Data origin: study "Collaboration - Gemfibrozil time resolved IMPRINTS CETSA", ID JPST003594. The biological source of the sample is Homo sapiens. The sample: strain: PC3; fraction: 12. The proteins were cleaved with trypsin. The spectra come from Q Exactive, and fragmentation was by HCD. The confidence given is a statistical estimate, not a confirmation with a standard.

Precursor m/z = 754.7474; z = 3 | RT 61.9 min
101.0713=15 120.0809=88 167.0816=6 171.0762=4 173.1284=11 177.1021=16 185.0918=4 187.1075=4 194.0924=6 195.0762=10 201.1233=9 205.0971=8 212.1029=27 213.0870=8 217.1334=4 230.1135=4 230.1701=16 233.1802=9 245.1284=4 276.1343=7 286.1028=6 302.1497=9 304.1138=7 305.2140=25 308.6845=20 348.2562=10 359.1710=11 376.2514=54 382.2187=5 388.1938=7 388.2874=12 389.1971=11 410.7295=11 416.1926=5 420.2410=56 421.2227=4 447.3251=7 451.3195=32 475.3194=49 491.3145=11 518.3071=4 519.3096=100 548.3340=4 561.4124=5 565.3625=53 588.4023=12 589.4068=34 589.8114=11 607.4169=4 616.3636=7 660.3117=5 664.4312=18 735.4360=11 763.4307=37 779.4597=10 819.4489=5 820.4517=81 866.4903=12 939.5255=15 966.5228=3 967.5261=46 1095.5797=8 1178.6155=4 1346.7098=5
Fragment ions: {"immonium Q": 101.0713, "immonium F": 120.0809, "TV-CO internal": 173.1284, "FG-CO internal": 177.1021, "TV internal": 201.1233, "FG internal": 205.0971, "QT-H2O internal": 212.1029, "PF-CO internal": 217.1334, "QT internal": 230.1135, "PF internal": 245.1284, "FQ internal": 276.1343, "TSD-H2O internal": 286.1028, "PFG internal": 302.1497, "TSD internal": 304.1138, "cleaved tag": 305.2140, "b1": 420.2410, "y1": 451.3195, "a2": 491.3145, "b2": 519.3096, "y2-NH3": 548.3340, "y2": 565.3625, "b3": 616.3636, "y3": 664.4312, "a4": 735.4360, "b4": 763.4307, "y4": 779.4597, "b5": 820.4517, "y5": 866.4903, "a6": 939.5255, "b6": 967.5261, "b7": 1095.5797, "b8-H2O": 1178.6155}
Top candidate: (tmtpro)-DVPFGFQTVTSDVNK(tmtpro)
How sure: near certain, 99%
Theoretical neutral mass: 2261.2189 Da
Bonds covered: 12 of 14
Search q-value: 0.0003
Protein match: Serpin B5 (SERPINB5, P36952)
Taxon: Homo sapiens
Precursor neutral mass: 2261.220 Da
Order not shown by the fragments: T8-T10